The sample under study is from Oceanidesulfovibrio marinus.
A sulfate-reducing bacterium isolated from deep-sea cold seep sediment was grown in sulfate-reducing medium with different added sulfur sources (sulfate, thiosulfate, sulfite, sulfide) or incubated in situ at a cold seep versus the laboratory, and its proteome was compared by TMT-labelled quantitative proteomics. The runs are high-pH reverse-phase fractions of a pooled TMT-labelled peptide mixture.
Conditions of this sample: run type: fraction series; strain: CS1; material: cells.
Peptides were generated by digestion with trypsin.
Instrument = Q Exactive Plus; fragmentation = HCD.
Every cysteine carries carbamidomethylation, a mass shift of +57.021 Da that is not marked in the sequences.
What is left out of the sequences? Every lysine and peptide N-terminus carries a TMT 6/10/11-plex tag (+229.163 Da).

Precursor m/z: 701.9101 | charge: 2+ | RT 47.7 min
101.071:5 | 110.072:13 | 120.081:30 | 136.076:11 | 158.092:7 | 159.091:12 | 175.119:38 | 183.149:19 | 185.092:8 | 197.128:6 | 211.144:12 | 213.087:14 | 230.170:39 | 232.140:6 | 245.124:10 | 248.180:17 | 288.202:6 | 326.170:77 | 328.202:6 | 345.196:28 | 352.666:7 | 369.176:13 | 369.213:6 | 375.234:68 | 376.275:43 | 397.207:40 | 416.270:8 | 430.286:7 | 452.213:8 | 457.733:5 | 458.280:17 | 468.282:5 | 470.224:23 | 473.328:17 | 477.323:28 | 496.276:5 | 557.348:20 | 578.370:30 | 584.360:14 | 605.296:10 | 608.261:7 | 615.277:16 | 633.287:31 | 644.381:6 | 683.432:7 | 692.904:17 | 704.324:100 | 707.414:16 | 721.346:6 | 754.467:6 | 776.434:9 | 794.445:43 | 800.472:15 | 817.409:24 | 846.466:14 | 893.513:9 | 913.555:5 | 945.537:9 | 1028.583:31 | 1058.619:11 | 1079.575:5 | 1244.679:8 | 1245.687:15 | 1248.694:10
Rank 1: DLVSGVLDLSR
How sure: 99%
Monoisotopic mass: 1401.8030 Da
Mass error: +1.9 ppm
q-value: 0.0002
Observed mass: 1401.806 Da
Order taken from the database: G5-V6, L9-S10
Interpreted peaks: 175.119 y1; 375.234 y3; 846.466 y8; 945.537 y9; 1058.619 y10; 345.196 b1; 458.280 b2; 557.348 b3; 644.381 b4; 800.472 b6; 913.555 b7; 1028.583 b8; 158.092 y1-NH3; 245.124 y2-NH3; 430.286 a2; 692.904 precursor-H2O 2+; 230.170 whole tag